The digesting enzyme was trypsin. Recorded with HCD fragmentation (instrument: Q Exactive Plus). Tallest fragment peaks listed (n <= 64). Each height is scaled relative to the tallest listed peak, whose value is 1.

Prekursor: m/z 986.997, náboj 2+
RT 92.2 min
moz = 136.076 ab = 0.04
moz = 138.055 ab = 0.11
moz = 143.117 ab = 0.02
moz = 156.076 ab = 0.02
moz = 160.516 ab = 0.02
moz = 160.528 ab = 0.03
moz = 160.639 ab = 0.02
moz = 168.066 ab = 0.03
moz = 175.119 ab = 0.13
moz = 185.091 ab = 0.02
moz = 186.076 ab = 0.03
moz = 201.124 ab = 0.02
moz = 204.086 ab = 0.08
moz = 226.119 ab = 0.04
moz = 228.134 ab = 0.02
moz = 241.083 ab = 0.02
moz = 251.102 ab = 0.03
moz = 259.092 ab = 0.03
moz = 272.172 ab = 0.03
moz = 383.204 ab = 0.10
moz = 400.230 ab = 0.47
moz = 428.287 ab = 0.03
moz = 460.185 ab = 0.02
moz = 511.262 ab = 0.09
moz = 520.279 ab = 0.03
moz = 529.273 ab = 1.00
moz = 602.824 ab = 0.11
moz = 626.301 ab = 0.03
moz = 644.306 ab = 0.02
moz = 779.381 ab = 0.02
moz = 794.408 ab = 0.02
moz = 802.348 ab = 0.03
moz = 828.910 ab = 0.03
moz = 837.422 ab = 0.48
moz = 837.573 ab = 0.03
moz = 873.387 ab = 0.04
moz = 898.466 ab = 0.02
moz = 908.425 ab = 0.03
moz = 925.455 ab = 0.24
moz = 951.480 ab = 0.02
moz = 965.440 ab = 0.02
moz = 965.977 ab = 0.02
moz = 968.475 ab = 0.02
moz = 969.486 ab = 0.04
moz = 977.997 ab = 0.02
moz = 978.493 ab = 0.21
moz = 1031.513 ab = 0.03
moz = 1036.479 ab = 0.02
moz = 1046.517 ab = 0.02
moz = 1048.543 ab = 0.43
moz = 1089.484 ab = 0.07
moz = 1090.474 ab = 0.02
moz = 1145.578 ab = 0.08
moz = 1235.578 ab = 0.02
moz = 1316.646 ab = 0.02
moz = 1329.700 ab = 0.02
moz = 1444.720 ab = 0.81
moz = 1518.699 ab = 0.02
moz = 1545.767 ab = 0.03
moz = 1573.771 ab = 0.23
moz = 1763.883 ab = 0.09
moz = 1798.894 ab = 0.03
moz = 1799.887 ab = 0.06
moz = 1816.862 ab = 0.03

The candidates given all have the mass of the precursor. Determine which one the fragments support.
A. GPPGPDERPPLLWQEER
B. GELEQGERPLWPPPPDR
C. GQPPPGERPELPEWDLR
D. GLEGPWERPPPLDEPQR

The answer is GLEGPWERPPPLDEPQR, option D. Matched b and y fragment ions: 2 for A, 3 for B, 3 for C and 13 for D.

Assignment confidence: confident
Fragment assignments: a2 = 143.117 | y1 = 175.119 | int(PQ) = 226.119 | y3-NH3 = 383.204 | y3 = 400.230 | y4-H2O = 511.262 | int(PPPLD) = 520.279 | y4 = 529.273 | y10(2+) = 602.824 | y5-H2O = 626.301 | y5 = 644.306 | y14-NH3(2+) = 828.910 | y14(2+) = 837.422 | b8-NH3 = 908.425 | b8 = 925.455 | y8 = 951.480 | parent-H2O(2+) = 977.997 | parent-NH3(2+) = 978.493 | y9-NH3 = 1031.513 | y9 = 1048.543 | y11-NH3 = 1316.646 | b12 = 1329.700 | b13 = 1444.720 | a14 = 1545.767 | b14 = 1573.771 | b16 = 1798.894